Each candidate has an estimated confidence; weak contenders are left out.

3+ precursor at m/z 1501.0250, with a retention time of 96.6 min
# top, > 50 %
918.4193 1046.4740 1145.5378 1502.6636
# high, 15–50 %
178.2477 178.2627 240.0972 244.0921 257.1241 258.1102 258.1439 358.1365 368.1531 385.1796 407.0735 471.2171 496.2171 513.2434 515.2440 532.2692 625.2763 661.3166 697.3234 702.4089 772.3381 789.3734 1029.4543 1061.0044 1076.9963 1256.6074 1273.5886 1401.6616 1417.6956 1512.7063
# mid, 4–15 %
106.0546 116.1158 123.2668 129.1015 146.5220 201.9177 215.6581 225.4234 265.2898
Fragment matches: 532.2692 -> y4, 661.3166 -> y5, 789.3734 -> y6, 918.4193 -> y7, 1046.4740 -> y8, 1145.5378 -> y9, 1273.5886 -> y10, 1401.6616 -> y11, 244.0921 -> b2, 358.1365 -> b3, 471.2171 -> b4, 1417.6956 -> b12, 129.1015 -> y1-18, 258.1439 -> y2-17, 515.2440 -> y4-17, 772.3381 -> y6-17, 1029.4543 -> y8-17, 1512.7063 -> y12-17, 1076.9963 -> y17-17(2+), 240.0972 -> int QE-18, 257.1241 -> int QQ, 258.1102 -> int QE, 385.1796 -> int QQQ, 513.2434 -> int QQQQ
Top hit: NENLFLSDLSHFSADQEQQQQQQQQQQQVQEQEQEQK - fairly high, 90%
Mods: none; Molecular formula: C186H286N58O73; Mass error: +1.8 ppm; Intensity explained: 68%; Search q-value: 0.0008; Order taken from the database: N1-E2, F5-F12, S13-Q26, Q34-K37

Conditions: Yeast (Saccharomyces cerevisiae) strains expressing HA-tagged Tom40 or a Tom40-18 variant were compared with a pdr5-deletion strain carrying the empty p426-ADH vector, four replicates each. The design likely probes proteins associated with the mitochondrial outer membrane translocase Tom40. The protease here was trypsin. The fragments were produced by HCD.